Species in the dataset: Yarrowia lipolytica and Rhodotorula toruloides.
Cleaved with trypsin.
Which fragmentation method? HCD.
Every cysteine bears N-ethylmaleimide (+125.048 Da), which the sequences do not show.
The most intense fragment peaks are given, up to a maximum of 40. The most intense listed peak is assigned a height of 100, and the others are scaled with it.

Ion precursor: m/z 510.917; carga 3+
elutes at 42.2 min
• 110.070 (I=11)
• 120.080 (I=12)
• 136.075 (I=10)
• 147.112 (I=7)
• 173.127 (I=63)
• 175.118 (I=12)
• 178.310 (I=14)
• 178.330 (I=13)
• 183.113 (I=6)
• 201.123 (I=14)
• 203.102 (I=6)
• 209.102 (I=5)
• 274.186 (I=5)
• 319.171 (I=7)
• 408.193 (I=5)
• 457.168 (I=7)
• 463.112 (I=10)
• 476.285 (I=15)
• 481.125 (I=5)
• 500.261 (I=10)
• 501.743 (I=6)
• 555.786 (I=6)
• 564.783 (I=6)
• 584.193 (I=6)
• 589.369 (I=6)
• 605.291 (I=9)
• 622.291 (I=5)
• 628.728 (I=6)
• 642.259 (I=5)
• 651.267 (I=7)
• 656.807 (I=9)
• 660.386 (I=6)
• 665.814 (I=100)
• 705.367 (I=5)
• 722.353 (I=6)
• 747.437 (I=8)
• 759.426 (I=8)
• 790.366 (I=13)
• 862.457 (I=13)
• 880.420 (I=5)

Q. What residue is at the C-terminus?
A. That is arginine (R).

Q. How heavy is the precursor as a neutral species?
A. 1529.729 Da, calculated as (m/z − 1.00728) × 3.

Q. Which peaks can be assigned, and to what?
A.
  110.070 imm H
  173.127 a2
  175.118 y1
  183.113 b2-H2O
  201.123 b2
  476.285 y4
  500.261 y9 2+
  555.786 y10-H2O 2+
  564.783 y10 2+
  589.369 y5
  622.291 y11 2+
  651.267 b6-H2O
  656.807 y12-H2O 2+
  665.814 y12 2+
  722.353 y13 2+
  747.437 y7
  862.457 y8

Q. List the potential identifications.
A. SLSDEHDSALSTLR
Match confidence: firm

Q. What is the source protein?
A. BY PROTMAP: gi|647401328|emb|CDR47500.1| RHTO0S14e04324g1_1 [Rhodosporidium toruloides] (FGENESH: predicted gene_2.675, A0A0K3CAS6, Rhodotorula toruloides), residues 698 to 711 (other genes whose proteins hold it: 1).

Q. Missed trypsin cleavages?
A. Missed sites: 0.